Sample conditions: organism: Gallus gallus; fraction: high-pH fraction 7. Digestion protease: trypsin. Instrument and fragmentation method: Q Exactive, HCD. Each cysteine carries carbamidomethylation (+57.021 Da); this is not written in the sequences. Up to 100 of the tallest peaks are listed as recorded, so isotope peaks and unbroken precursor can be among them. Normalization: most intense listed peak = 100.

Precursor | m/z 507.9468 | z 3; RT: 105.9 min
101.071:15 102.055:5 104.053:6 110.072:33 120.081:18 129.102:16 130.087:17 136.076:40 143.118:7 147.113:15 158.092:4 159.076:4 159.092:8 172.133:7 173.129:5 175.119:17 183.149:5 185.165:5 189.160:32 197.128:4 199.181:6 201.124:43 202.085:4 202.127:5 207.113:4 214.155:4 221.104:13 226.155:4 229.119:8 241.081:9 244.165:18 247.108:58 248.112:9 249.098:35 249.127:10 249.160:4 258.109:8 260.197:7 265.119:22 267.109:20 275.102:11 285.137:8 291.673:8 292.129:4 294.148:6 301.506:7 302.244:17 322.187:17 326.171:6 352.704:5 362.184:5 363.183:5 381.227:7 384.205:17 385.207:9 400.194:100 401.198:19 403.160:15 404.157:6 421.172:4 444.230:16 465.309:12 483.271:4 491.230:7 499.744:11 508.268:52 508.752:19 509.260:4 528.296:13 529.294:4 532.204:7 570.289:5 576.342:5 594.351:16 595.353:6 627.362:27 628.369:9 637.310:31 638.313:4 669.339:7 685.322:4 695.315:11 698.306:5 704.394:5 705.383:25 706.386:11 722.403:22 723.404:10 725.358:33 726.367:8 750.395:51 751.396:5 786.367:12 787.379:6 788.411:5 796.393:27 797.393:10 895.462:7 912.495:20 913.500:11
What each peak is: 147.113 -> y1; 244.165 -> y2; 381.227 -> y3; 528.296 -> y4; 627.362 -> y5; 912.495 -> y8; 400.194 -> b3; 249.127 -> b4²⁺; 725.358 -> b6; 363.183 -> b6²⁺; 796.393 -> b7; 895.462 -> b8; 129.102 -> y1-H2O; 130.087 -> y1-NH3; 226.155 -> y2-H2O; 326.171 -> internal PLD; 384.205 -> internal VFH; 385.207 -> internal DAVV; 483.271 -> internal VVFH; 102.055 -> imm E; 110.072 -> imm H; 120.081 -> imm F; 401.198 -> b3 iso1; 628.369 -> y5 iso1; 726.367 -> b6 iso1; 797.393 -> b7 iso1; 913.500 -> y8 iso1
Peptide call: RENPLDAVVFHPK (90%)
Modified residues: none
Elemental formula: C69H108N20O19
Calculated monoisotopic mass: 1520.8100 Da
Precursor mass error: +5.6 ppm
Matched intensity: 34%
Bond coverage: 10 of 12
Source protein: Porphobilinogen deaminase (HMBS, A0A8V0ZS97)
Taxon: Gallus gallus
Precursor neutral mass: 1520.819 Da
Order taken from the database: R1-N3